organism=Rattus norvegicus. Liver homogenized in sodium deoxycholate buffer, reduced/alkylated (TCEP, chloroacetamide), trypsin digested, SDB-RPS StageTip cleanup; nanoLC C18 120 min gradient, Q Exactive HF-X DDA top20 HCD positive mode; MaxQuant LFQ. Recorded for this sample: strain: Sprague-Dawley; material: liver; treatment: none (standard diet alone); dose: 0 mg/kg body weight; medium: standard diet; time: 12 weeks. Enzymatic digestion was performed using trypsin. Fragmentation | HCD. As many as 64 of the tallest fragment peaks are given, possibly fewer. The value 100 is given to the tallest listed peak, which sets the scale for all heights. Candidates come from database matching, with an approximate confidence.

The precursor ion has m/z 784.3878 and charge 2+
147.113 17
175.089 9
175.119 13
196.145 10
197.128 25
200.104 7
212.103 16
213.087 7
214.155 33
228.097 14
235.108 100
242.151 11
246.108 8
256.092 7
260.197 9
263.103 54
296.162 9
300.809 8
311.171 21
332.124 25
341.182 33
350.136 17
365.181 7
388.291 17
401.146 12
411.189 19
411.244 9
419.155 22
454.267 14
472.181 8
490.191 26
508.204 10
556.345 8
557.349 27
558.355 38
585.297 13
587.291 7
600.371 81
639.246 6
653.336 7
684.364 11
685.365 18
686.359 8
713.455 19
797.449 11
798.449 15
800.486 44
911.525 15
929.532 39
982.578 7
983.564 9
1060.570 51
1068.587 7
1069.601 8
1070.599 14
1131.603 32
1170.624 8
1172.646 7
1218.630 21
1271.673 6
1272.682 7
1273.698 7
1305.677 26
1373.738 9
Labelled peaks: y1 +K at 147.113, y2 +L at 260.197, y3 +K at 388.291, y5 +PD at 600.371, y6 +L at 713.455, y7 +S at 800.486, y8 +E at 929.532, y9 +M at 1060.570, y10 +A at 1131.603, y11 +S at 1218.630, y12 +S at 1305.677, y12^2+ at 653.336, b2 +DF at 263.103, b3 +S at 350.136, b5 +SA at 508.204, b6 +M at 639.246, y8-H2O at 911.525, b3-H2O at 332.124, b4-H2O at 419.155, b5-H2O at 490.191, a2 at 235.108, int. PD at 213.087, int. SSA-H2O at 228.097, int. SSA at 246.108, int. PDK at 341.182, int. LPDK at 454.267
Peptide matches: {"DFSSAMESLPDKLK": "high"}
Mods: none
Monoisotopic mass: 1566.7600 Da
Bonds covered: 11 of 13
Protein: Apolipoprotein C-I (Apoc1, P19939)
Position in protein: 29-42
Organism: Rattus norvegicus
Neutral mass: 1566.761 Da
Residues the ladder does not order: D1-F2, P10-D11